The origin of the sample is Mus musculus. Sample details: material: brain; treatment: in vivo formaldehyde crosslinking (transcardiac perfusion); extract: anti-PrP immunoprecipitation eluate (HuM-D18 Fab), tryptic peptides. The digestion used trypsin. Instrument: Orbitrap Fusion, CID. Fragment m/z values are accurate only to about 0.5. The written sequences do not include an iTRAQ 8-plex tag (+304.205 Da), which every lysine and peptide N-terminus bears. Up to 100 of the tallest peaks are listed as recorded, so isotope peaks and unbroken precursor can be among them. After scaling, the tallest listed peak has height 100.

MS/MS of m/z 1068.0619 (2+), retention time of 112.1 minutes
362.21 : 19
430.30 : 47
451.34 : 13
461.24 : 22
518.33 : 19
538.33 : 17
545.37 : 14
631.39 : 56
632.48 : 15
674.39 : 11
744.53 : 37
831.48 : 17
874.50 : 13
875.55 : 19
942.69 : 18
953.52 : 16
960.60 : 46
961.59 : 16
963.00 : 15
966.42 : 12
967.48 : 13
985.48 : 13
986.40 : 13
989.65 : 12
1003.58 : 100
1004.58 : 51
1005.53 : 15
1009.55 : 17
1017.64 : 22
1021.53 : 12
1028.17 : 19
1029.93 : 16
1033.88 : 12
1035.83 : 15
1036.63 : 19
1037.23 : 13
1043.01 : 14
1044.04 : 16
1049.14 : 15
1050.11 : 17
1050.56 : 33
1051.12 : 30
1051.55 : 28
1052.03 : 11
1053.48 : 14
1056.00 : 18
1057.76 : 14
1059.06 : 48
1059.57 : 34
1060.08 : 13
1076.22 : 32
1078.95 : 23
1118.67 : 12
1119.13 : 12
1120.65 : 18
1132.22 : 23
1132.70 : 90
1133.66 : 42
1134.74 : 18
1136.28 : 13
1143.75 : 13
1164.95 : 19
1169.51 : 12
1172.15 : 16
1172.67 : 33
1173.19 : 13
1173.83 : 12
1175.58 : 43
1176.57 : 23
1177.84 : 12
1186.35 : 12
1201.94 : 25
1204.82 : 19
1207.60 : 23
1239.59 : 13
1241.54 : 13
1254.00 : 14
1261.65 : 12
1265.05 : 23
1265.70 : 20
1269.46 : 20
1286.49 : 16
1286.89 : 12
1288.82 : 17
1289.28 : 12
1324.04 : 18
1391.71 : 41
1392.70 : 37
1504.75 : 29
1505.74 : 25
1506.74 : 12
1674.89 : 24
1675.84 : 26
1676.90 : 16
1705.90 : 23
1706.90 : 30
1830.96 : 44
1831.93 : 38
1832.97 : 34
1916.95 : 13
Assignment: GVGIISEGN[+0.9840]ETVEDIAAR (prob. 99%)
Modified residues: deamidation on N9; Molecular formula: C83[13C]7H151N24[15N]O34; Explained intensity: 45%; Cleavages seen: 13 of 17; Observed mass: 2134.109 Da
Fragment ions:
y4+ 430.30
y5+ 545.37
y6+ 674.39
y8+ 874.50
y9+ 1003.58
y10+ 1118.67
y11+ 1175.58
y13+ 1391.71
y14+ 1504.75
y16+ 1674.89
b1+ 362.21
b2+ 461.24
b3+ 518.33
b4+ 631.39
b5+ 744.53
b6+ 831.48
b7+ 960.60
b8+ 1017.64
b9+ 1132.70
b10+ 1261.65
b14+ 1705.90
b7-H2O+ 942.69
a8+ 989.65
precursor-H2O++ 1059.06
b4+ 13C 632.48
b7+ 13C 961.59
y9+ 13C 1004.58
b9+ 13C 1133.66
y11+ 13C 1176.57
y13+ 13C 1392.70
y14+ 13C 1505.74
y16+ 13C 1675.84